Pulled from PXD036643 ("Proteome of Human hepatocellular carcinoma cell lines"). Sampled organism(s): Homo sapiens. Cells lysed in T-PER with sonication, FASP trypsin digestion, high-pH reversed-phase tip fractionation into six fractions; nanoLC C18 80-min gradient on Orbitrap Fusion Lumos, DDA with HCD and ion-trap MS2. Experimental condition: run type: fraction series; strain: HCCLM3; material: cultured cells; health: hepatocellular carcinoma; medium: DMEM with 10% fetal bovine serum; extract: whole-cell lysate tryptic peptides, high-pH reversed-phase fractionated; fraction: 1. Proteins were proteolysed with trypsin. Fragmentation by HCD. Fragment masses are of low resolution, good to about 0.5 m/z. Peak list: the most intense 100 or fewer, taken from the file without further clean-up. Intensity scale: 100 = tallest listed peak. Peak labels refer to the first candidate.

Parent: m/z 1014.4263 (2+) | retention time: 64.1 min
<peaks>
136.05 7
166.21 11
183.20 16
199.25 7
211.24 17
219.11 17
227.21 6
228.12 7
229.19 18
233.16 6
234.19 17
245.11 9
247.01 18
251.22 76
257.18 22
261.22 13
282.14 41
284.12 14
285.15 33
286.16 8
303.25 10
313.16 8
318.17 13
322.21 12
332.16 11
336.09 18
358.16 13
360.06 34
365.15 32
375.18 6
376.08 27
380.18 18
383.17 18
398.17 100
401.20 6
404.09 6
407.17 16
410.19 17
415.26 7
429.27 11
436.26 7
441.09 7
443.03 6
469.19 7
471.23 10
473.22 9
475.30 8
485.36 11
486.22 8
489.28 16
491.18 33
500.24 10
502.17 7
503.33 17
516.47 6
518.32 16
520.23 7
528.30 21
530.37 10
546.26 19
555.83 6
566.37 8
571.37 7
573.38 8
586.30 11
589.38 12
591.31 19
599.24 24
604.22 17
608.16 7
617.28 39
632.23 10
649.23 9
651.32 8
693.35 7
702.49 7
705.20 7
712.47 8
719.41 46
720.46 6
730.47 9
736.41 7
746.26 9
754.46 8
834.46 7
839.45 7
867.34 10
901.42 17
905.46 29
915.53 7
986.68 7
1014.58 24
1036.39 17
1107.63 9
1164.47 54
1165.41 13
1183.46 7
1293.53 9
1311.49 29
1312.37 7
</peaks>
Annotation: 303.25 y2 +RK, 503.33 y4 +AE, 632.23 y5 +E, 719.41 y6 +S, 834.46 y7 +D, 905.46 y8 +A, 1107.63 y10 +SD, 1164.47 y11 +G, 1311.49 y12 +F, 229.19 b2 +(+42.01)-AD, 360.06 b3 +M, 489.28 b4 +E, 604.22 b5 +D, 285.15 y2-H2O, 415.26 y3-NH3, 485.36 y4-H2O, 1293.53 y12-H2O, 471.23 b4-H2O, 586.30 b5-H2O, 332.16 a3, 720.46 y6 isotope, 1165.41 y11 isotope, 1312.37 y12 isotope
Sequence: (+42.01)-ADMEDLFGSDADSEAERK
How sure: very high
Modified residues: acetylation on the N-terminus | Elemental formula: C82H126N22O36S | Protein's organism: Homo sapiens | Measured neutral mass: 2026.838 Da | Residues the ladder does not order: A1-D2, S9-D10, A15-E16, R17-K18